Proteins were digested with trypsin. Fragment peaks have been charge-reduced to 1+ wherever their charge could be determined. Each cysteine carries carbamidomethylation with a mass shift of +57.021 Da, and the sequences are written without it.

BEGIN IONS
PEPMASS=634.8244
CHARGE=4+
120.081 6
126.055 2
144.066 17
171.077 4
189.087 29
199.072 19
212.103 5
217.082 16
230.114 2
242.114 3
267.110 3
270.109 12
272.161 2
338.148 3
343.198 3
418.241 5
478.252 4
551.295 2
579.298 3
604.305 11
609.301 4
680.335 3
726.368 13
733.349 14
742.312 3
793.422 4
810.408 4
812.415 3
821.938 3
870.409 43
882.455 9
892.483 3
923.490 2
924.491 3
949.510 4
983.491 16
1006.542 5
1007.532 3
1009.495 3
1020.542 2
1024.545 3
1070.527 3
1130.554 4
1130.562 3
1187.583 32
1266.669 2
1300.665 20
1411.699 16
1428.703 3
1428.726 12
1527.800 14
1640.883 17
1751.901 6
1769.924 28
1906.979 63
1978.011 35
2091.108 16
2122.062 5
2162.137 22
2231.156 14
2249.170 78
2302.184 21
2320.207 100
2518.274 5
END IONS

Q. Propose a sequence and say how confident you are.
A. DTASALAHELVQLGFIHEADRDK (firm, 99%)

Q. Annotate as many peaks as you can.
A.
120.081,immonium F
189.087,a2
199.072,b2-H2O
212.103,int(ASA-H2O)
217.082,b2
230.114,int(ASA)
267.110,int(HE)
270.109,b3-H2O
272.161,int(SAL)
338.148,int(AHE)
343.198,int(ASAL)
418.241,y3
604.305,y5
733.349,y6
870.409,y7
983.491,y8
1009.495,b10
1130.562,y9
1187.583,y10
1300.665,y11
1411.699,y12-NH3
1428.726,y12
1527.800,y13
1640.883,y14
1751.901,y15-H2O
1769.924,y15
1906.979,y16
1978.011,y17
2091.108,y18
2162.137,y19
2231.156,y20-H2O
2249.170,y20
2302.184,y21-H2O
2320.207,y21